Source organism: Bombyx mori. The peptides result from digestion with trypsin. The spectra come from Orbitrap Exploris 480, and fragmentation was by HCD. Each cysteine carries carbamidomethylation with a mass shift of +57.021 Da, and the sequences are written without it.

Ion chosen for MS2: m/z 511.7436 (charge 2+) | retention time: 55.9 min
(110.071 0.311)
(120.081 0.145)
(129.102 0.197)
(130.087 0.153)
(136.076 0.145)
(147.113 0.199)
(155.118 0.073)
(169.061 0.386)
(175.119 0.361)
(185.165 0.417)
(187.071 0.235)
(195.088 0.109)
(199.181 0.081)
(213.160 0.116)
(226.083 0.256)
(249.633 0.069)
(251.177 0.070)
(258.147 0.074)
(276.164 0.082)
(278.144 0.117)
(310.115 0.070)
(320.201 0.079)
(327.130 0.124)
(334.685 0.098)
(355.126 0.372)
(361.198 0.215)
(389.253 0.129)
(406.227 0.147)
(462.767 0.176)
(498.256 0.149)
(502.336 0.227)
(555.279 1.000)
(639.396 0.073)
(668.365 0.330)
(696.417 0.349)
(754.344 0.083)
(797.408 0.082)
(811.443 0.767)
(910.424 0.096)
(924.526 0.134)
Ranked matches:
1) AN[Ammonia-loss]GEIGHWR (fair, 75%)
Measured neutral mass: 1021.473 Da
Annotated peaks:
110.071 imm(H)
169.061 b2
175.119 y1
187.071 int GE
195.088 int GH
226.083 b3
278.144 y4^2
327.130 a4
334.685 y5^2
355.126 b4
361.198 y2
498.256 y3
555.279 y4
668.365 y5
797.408 y6